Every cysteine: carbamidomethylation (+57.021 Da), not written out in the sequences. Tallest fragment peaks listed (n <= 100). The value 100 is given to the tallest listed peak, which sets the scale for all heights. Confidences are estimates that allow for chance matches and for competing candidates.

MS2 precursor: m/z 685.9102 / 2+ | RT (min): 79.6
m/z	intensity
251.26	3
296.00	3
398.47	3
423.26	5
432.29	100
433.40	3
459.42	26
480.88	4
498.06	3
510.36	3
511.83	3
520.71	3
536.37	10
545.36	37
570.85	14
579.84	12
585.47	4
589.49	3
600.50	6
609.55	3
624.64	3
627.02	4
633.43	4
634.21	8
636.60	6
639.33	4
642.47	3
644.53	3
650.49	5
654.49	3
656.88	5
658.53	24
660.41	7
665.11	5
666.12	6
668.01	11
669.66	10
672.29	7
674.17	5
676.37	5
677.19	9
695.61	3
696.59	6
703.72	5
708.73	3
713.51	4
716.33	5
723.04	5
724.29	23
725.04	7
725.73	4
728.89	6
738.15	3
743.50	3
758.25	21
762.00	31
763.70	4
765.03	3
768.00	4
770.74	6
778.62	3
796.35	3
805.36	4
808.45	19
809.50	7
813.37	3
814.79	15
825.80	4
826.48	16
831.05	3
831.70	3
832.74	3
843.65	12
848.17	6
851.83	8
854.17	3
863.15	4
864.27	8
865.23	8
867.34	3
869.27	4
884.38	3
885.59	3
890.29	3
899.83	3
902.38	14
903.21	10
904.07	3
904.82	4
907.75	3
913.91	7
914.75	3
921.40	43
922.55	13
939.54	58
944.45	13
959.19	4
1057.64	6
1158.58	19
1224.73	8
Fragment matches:
mz,ion
432.29,y4
545.36,y5
658.53,y6
843.65,y8
944.45,y9
1057.64,y10
1158.58,y11
579.84,y11^2
642.47,b6
713.51,b7
826.48,b8
939.54,b9
1224.73,b12
570.85,y11-H2O^2
510.36,b5-H2O
808.45,b8-H2O
921.40,b9-H2O
677.19,p-H2O^2
433.40,y4 13C
Shortlist:
#1 VITLTNALLPGMK | 0.99
Mods: none; Chemical formula: C62H111N15O17S; Precursor mass error: +4.0 ppm; Intensity explained: 45%; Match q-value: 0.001; Order taken from the database: V1-I2, P10-M12

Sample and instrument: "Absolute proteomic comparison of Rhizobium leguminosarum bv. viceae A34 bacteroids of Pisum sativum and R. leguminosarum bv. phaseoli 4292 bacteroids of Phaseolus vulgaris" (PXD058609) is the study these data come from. Sample details: material: root nodule bacteroids. The proteins had been digested by trypsin. MS2 spectra: CID, acquired on LTQ Orbitrap. Expect fragment mass errors of up to 0.5 m/z.